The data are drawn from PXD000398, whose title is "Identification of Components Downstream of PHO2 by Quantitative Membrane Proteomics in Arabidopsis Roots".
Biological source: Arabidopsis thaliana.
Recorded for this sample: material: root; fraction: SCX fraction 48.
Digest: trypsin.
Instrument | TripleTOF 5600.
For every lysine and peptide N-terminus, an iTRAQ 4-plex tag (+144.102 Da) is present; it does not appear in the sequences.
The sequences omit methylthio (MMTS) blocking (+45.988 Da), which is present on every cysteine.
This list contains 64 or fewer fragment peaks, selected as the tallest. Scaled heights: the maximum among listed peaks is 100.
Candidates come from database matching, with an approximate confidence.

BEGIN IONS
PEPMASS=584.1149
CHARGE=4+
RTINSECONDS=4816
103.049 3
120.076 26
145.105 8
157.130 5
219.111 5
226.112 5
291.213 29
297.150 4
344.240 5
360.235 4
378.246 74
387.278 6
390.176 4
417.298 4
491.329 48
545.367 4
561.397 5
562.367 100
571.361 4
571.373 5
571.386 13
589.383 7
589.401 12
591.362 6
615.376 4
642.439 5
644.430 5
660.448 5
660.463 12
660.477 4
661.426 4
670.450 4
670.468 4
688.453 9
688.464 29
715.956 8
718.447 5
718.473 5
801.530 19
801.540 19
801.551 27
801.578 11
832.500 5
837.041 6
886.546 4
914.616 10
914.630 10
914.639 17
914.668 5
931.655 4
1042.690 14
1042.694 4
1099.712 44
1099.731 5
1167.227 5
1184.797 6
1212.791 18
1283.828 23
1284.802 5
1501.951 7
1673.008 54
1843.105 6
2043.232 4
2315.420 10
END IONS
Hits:
1) KATVLLQGLAFANGVALSK | 99%
Share of listed intensity explained: 68%; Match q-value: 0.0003; Order not shown by the fragments: A2-T3
Peak identities:
219.111 → int. AF
291.213 → y1
360.235 → y2-H2O
378.246 → y2
390.176 → int. FANG
417.298 → b1
491.329 → y3
561.397 → a3
562.367 → y4
571.386 → b3-H2O
589.383 → b3
660.463 → a4
661.426 → y5
670.450 → b4-H2O
688.464 → b4
715.956 → b11²⁺
718.447 → y6
801.540 → b5
832.500 → y7
886.546 → b15²⁺
914.630 → b6
1042.690 → b7
1099.712 → b8
1184.797 → a9
1212.791 → b9
1283.828 → b10
1501.951 → b12
1673.008 → b14
1843.105 → b16
2043.232 → b18